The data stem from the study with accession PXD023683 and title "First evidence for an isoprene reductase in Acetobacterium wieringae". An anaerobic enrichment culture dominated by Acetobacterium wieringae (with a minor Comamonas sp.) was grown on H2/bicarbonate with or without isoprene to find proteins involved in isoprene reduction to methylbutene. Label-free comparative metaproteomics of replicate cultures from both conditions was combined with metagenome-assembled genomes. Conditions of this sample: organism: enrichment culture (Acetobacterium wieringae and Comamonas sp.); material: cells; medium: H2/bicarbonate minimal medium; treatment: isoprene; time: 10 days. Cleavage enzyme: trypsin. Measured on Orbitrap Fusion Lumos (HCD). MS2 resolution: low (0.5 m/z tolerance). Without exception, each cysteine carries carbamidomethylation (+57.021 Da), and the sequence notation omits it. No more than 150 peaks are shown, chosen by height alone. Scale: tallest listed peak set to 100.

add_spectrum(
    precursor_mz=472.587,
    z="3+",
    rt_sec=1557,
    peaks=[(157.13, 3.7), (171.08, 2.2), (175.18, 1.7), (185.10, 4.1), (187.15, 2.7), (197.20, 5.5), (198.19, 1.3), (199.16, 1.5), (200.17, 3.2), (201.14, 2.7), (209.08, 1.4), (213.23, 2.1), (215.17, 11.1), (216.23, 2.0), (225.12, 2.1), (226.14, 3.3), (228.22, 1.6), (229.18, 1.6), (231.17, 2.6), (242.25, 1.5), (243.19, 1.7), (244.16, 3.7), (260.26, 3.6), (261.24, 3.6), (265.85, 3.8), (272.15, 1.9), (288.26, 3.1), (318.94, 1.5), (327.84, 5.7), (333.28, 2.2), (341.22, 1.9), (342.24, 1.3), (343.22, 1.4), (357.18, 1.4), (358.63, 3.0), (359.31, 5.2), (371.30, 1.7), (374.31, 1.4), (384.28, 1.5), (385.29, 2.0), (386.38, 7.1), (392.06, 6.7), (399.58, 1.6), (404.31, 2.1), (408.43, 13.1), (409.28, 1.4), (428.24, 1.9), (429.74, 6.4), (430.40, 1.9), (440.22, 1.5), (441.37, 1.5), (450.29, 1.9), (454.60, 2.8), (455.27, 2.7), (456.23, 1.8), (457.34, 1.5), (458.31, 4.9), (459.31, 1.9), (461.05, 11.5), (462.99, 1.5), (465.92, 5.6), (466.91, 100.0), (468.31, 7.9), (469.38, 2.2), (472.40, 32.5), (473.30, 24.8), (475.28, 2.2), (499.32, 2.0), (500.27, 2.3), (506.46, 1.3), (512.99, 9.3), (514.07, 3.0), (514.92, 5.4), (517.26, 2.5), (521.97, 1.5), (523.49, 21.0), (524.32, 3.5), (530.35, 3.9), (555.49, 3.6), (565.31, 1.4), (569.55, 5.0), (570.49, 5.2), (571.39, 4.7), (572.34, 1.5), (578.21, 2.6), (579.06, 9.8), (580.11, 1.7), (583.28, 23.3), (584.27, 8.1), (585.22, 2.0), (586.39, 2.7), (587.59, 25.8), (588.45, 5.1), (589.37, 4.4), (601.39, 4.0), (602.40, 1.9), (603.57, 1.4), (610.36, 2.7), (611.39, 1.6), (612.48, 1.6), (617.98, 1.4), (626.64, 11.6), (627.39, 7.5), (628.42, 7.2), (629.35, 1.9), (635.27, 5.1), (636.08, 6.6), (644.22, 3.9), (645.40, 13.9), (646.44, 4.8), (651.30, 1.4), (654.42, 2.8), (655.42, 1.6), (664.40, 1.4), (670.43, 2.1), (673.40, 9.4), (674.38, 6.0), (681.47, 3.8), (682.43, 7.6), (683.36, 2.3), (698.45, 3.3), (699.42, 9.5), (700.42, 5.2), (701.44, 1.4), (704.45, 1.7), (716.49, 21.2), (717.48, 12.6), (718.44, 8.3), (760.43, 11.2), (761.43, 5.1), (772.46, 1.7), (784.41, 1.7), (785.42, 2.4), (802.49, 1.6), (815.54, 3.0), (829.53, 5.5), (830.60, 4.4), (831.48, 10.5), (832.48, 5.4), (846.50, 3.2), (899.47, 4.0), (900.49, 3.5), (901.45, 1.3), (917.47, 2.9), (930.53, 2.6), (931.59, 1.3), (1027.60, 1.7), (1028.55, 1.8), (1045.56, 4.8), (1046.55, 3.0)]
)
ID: ELKDDVADRLNK (99%)
Mods: none | Chemical formula: C59H102N18O22 | Monoisotopic mass: 1414.7416 Da | Share of listed intensity explained: 37% | Bond coverage: 8 of 11 | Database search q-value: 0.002 | Observed mass: 1414.739 Da
Annotated peaks: 261.24 y2 | 530.35 y4 | 645.40 y5 | 716.49 y6 | 815.54 y7 | 408.43 y7++ | 930.53 y8 | 1045.56 y9 | 523.49 y9++ | 587.59 y10++ | 601.39 b5 | 699.42 y6-NH3 | 583.28 b5-H2O | 512.99 b9-H2O++ | 215.17 a2 | 466.91 precursor-H2O+++ | 602.40 b5 M+1 | 646.44 y5 M+1 | 717.48 y6 M+1 | 931.59 y8 M+1 | 1046.55 y9 M+1